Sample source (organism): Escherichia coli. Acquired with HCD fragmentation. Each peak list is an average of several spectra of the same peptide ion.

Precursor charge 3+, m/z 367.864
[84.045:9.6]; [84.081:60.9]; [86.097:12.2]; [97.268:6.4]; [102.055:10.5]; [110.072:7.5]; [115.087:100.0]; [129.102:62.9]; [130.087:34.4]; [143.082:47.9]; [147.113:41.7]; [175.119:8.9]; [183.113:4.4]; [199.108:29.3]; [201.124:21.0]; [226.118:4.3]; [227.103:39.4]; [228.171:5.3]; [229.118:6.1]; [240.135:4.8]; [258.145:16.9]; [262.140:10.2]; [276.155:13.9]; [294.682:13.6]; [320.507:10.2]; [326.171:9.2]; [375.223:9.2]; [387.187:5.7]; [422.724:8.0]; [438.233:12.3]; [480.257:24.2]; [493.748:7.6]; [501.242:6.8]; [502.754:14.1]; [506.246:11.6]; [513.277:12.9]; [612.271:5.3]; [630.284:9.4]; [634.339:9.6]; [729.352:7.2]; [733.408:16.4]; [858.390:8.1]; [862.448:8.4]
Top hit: AAPEVKTEEK (99%)
PTMs: none; Molecular formula: C47H80N12O18; Monoisotopic mass: 1100.5714 Da; Protein: NAD(P) transhydrogenase subunit alpha (pntA, P07001); Residues: 385-394; Protein's organism: Escherichia coli; Residues whose order the peaks leave open: T7-E8
Identified fragments: y1 = 147.113; y2 = 276.155; y4 = 506.246; y5 = 634.339; y6 = 733.408; y7 = 862.448; y8 2+ = 480.257; y8 3+ = 320.507; b2 = 143.082; b3 = 240.135; y1-H2O = 129.102; y1-NH3 = 130.087; y2-H2O = 258.145; y3-H2O = 387.187; y7-H2O 2+ = 422.724; a2 = 115.087; PE-CO internal = 199.108; EV-CO internal = 201.124; PE internal = 227.103; VK internal = 228.171; EV internal = 229.118; PEV internal = 326.171; imm E-H2O = 84.045; imm K-NH3 = 84.081; imm E = 102.055